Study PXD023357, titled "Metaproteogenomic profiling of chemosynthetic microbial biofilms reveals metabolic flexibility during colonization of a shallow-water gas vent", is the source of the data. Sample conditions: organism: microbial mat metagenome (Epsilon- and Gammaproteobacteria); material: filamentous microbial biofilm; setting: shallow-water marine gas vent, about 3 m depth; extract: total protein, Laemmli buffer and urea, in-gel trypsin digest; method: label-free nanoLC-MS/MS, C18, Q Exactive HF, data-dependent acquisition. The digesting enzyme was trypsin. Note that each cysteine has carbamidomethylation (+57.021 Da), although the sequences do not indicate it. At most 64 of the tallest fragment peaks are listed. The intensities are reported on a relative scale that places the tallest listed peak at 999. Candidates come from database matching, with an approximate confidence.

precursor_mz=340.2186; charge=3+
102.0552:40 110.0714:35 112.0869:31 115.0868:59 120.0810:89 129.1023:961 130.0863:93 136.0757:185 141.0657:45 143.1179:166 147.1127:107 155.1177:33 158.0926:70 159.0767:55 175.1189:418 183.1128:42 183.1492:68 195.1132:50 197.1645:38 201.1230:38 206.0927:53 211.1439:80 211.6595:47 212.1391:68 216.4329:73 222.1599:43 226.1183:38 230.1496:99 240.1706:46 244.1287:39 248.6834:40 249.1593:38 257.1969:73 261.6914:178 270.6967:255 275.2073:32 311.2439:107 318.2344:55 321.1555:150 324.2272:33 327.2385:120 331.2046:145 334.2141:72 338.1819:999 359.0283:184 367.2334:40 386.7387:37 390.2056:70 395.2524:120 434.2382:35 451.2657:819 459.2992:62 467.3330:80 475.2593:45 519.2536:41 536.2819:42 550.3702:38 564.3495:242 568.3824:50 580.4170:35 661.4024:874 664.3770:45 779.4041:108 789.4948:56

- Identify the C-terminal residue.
  Arginine (R).

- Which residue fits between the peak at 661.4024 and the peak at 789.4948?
  The separation is 128.0924, consistent with lysine (K) at residue mass 128.0950.

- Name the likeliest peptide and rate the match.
  TKKPLIYR
Estimated probability: 99%

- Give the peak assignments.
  {"imm(R-NH3)": 112.0869, "imm(Y)": 136.0757, "y1-NH3": 158.0926, "y1": 175.1189, "int. PL-CO": 183.1492, "int. PL": 211.1439, "b2-H2O": 212.1391, "b2": 230.1496, "int. KK": 257.1969, "y2-NH3": 321.1555, "int. PLI": 324.2272, "y5++": 331.2046, "p-H2O+++": 334.2141, "y2": 338.1819, "y6-NH3++": 386.7387, "y6++": 395.2524, "y3-NH3": 434.2382, "y3": 451.2657, "y7++": 459.2992, "int. KKPL": 467.3330, "b5-H2O": 550.3702, "y4": 564.3495, "b5": 568.3824, "y5": 661.4024, "y6": 789.4948}

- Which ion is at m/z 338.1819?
  m/z 338.1819 is identified as y2, representing the last 2 residues (YR), charge 1+.

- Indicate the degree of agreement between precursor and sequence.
  The deviation from the calculated m/z of 340.2184 is +0.5 ppm.

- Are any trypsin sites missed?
  Yes, 1: after K2.

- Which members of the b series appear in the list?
  b2 and b5.